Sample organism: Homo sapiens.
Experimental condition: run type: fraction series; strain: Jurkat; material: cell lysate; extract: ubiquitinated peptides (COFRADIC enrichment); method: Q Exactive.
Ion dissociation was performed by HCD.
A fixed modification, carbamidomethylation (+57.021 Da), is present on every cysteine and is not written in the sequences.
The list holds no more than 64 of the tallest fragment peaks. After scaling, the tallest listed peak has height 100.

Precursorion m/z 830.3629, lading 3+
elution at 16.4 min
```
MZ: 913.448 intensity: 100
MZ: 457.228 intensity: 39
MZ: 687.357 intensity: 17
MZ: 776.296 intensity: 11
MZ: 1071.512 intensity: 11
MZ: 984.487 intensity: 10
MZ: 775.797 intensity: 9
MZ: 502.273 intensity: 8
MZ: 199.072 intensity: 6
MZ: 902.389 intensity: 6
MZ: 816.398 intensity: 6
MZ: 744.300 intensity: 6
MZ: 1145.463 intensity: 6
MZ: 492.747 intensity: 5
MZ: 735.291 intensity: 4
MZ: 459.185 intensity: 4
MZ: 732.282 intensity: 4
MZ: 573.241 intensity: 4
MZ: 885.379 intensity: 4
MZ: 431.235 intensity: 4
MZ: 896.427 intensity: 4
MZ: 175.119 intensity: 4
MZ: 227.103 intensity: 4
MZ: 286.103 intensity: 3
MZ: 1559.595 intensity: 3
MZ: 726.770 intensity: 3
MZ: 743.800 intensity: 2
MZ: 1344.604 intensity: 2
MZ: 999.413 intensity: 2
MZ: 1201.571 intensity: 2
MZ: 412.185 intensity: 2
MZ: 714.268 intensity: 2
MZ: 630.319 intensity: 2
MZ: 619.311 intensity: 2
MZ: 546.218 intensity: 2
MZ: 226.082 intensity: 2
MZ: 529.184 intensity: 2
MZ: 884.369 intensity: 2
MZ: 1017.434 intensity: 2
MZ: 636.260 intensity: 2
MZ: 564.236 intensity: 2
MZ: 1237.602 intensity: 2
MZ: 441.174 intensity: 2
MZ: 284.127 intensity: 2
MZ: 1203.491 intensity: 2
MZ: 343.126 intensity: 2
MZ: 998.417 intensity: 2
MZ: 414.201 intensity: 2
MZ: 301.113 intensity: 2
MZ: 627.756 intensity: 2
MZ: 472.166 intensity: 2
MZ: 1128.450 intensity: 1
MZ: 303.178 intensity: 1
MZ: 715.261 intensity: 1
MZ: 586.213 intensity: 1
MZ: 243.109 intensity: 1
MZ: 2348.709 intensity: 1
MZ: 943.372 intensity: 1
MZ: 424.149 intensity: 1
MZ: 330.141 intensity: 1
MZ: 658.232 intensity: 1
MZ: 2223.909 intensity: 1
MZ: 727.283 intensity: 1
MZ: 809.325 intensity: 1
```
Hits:
- QNSESGEK(+42.01)NEGSESAPEGQAQQR: confident
Mods: acetylation on K8
Calculated mass: 2488.0698 Da
Bonds covered: 16 of 22
Species: Homo sapiens
Observed mass: 2488.067 Da
Order not shown by the fragments: Q1-N2, G6-E7, N9-E10, G11-E13, G18-Q19
Assignments: 175.119 -> y1, 226.082 -> b2-NH3, 227.103 -> internal-PE, 243.109 -> b2, 284.127 -> internal-PEG, 301.113 -> internal-NEG, 303.178 -> y2, 330.141 -> b3, 412.185 -> internal-PEGQ, 414.201 -> internal-EK(+42.01)N, 431.235 -> y3, 441.174 -> b4-H2O, 457.228 -> y8^2, 459.185 -> b4, 492.747 -> y9^2, 502.273 -> y4, 529.184 -> b5-NH3, 546.218 -> b5, 564.236 -> b10-H2O^2, 573.241 -> b10^2, 586.213 -> b6-NH3, 636.260 -> b12-H2O^2, 687.357 -> y6, 714.268 -> b7-H2O, 715.261 -> b7-NH3, 732.282 -> b7, 744.300 -> b14-H2O^2, 816.398 -> y7, 884.369 -> b8-H2O, 896.427 -> y8-NH3, 902.389 -> b8, 913.448 -> y8, 984.487 -> y9, 998.417 -> b9-H2O, 999.413 -> b9-NH3, 1071.512 -> y10, 1128.450 -> b10-NH3, 1145.463 -> b10, 1344.604 -> y13, 1559.595 -> b15-NH3